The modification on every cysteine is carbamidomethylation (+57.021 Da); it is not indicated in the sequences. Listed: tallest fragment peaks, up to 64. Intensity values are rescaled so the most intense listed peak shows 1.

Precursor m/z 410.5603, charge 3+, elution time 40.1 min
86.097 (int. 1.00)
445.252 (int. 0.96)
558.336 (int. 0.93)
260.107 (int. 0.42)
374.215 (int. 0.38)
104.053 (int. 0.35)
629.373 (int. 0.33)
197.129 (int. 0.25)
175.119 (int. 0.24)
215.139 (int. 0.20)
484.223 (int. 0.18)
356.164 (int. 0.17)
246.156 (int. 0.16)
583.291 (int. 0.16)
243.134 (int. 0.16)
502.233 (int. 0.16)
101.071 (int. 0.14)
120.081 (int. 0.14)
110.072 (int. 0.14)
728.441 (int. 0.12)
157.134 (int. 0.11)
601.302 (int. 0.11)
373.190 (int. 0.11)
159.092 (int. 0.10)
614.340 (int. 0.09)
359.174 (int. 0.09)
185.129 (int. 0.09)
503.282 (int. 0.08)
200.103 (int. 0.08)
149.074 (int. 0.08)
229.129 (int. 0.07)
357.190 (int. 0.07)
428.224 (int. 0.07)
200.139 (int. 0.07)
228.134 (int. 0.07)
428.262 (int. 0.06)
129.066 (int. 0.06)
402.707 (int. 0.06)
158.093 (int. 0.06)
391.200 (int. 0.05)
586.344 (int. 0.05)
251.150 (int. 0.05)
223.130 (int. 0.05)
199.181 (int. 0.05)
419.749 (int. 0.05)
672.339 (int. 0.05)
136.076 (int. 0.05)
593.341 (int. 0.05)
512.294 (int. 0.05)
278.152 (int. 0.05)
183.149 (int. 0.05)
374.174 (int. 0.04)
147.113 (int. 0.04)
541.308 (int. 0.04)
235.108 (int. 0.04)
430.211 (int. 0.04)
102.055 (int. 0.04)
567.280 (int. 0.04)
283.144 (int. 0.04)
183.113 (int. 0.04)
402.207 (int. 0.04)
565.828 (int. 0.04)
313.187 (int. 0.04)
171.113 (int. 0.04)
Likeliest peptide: EIMQVALAQAR
Est. probability: 99%
Alternative assignments: nothing close
Modifications: none | Error: -0.6 ppm | Matched intensity: 80% | Observed mass: 1228.659 Da
Explained peaks: 86.097 = immonium L/I | 101.071 = immonium Q | 102.055 = a1 | 104.053 = immonium M | 157.134 = int AL-CO | 158.093 = y1-NH3 | 171.113 = int VA | 175.119 = y1 | 185.129 = int AL | 200.103 = int AQ | 200.139 = int QV-CO | 215.139 = a2 | 223.130 = y4 2+ | 228.134 = int QV | 229.129 = y2-NH3 | 243.134 = b2 | 246.156 = y2 | 260.107 = int MQ | 313.187 = int LAQ | 356.164 = b3-H2O | 357.190 = y3-NH3 | 359.174 = int MQV | 373.190 = int IMQ | 374.174 = b3 | 374.215 = y3 | 428.224 = y4-NH3 | 430.211 = int MQVA | 445.252 = y4 | 484.223 = b4-H2O | 502.233 = b4 | 541.308 = y5-NH3 | 558.336 = y5 | 583.291 = b5-H2O | 601.302 = b5 | 629.373 = y6 | 672.339 = b6 | 728.441 = y7

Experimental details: Source species: Cupriavidus necator H16. Sample conditions: strain: H16 (DSM 428); genome: GCA_000009285.2; material: whole cells; setting: chemostat steady state; medium: minimal medium, ammonium limitation (fructose carbon source); dilution rate: 0.20 per hour. The proteins underwent trypsin digestion. The fragmentation method was HCD, and the measurements were made on Q Exactive HF.